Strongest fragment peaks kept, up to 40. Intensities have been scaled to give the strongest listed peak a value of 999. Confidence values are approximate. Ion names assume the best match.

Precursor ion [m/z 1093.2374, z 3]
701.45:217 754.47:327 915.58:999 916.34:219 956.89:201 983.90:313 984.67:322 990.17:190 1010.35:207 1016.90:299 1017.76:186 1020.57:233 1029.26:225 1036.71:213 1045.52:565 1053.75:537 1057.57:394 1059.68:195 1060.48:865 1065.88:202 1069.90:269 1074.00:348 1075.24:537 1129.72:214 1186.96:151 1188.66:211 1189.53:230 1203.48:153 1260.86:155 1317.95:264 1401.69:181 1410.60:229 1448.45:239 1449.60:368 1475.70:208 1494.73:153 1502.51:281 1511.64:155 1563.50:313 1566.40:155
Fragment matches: 701.45: y6+, 1203.48: y11+, 1448.45: y14+, 1563.50: y15+, 1129.72: y23++, 1186.96: y24++, 1511.64: y30++, 1020.57: b9+, 1188.66: b11+, 915.58: b18++, 1410.60: b28++, 1045.52: y9+ or y21++, 1566.40: b31++ or y31-H2O++
Matches:
1) KKPTPIQLNPAPDGSAVN[Deamidated]GTSSAETNLEALQK (85%)
2) another sequence or form (15%)
PTMs: deamidation on N18
Molecular formula: C140H233N39O51
Calculated monoisotopic mass: 3276.6838 Da
Precursor error: +2.0 ppm
Matched intensity: 33%
Observed mass: 3276.690 Da

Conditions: Enzyme: trypsin. Fragmentation method: CID. The fragment scans are low resolution (about ±0.5 m/z).